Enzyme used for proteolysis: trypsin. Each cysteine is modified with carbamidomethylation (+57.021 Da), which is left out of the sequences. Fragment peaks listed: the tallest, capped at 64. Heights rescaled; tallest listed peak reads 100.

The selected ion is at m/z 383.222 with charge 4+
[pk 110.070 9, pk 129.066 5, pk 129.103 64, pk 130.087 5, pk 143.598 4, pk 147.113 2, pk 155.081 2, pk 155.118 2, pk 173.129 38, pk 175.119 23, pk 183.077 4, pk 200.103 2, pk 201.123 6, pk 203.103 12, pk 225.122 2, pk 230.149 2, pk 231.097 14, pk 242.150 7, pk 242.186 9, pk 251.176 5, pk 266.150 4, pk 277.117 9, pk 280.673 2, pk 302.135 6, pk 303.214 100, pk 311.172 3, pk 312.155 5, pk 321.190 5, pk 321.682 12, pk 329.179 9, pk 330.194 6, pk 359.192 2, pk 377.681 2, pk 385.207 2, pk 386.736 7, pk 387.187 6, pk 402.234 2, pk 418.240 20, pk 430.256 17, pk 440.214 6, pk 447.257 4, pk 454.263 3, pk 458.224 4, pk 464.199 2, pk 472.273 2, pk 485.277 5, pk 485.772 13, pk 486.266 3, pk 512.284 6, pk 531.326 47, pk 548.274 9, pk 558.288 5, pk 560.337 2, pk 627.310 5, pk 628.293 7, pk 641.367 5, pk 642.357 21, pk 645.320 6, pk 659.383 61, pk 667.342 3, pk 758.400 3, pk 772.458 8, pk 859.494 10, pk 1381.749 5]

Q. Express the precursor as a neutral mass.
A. Applying (m/z − 1.00728) × 4 yields 1528.859 Da.

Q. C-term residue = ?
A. It is arginine (R).

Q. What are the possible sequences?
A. IKTEAQSLQLDKR
How sure: 99%

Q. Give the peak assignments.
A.
y2-NH3 2+ 143.598
SL-CO internal 173.129
y1 175.119
AQ internal 200.103
SL internal 201.123
TE-CO internal 203.103
KT internal 230.149
TE internal 231.097
LQ internal 242.150
b2 242.186
TEA internal 302.135
y2 303.214
QSL-H2O internal 311.172
y5-H2O 2+ 321.190
y5-NH3 2+ 321.682
QSL internal 329.179
y5 2+ 330.194
KTE internal 359.192
y6 2+ 386.736
y3 418.240
y7 2+ 430.256
b4-H2O 454.263
b4 472.273
y8-H2O 2+ 485.277
y8-NH3 2+ 485.772
y4 531.326
y5-H2O 641.367
y5-NH3 642.357
y5 659.383
b7 758.400
y6 772.458
y7 859.494